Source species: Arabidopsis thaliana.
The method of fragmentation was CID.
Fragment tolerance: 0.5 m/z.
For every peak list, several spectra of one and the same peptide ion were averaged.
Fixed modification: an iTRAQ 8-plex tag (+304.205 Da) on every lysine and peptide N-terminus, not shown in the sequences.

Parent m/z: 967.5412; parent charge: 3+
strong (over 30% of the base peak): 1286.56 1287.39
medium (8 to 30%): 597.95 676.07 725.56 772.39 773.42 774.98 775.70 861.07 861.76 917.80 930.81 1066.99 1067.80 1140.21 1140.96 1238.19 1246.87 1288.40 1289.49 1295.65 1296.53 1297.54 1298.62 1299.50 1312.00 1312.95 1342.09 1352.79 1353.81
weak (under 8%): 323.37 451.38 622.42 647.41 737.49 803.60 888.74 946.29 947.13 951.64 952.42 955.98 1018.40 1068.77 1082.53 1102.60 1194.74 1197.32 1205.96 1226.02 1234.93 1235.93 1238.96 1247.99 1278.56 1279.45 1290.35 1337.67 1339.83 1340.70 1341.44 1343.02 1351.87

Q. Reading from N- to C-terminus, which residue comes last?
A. That is lysine (K).

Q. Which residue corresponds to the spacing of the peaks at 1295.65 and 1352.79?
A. gap=57.14; residue=glycine (G); residue mass=57.02

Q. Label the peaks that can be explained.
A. 451.38 is y1; 597.95 is b6 2+; 622.42 is y3; 676.07 is b8 2+; 725.56 is b9 2+; 774.98 is b10 2+; 803.60 is b11 2+; 861.07 is b12 2+; 917.80 is b13 2+; 947.13 is y16 2+; 1018.40 is b15 2+; 1067.80 is y7; 1068.77 is y7 13C; 1140.21 is b17 2+; 1194.74 is b6; 1226.02 is b19 2+; 1295.65 is y9; 1352.79 is y10; 1353.81 is y10 13C

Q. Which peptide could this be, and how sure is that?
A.
  KASLADVGVVGDLSNEDGNK (very strong, 99%)

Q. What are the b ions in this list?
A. b6, b8, b9, b10, b11, b12, b13, b15, b17 and b19.

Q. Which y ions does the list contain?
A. y1, y3, y7, y9, y10 and y16.

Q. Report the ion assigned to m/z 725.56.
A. m/z: 725.56 | Ion: b9 2+ | Description: the first 9 residues (KASLADVGV), charge 2+

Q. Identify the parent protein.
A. Clathrin interactor EPSIN 1 (EPSIN1, Q8VY07), residues 480 to 499.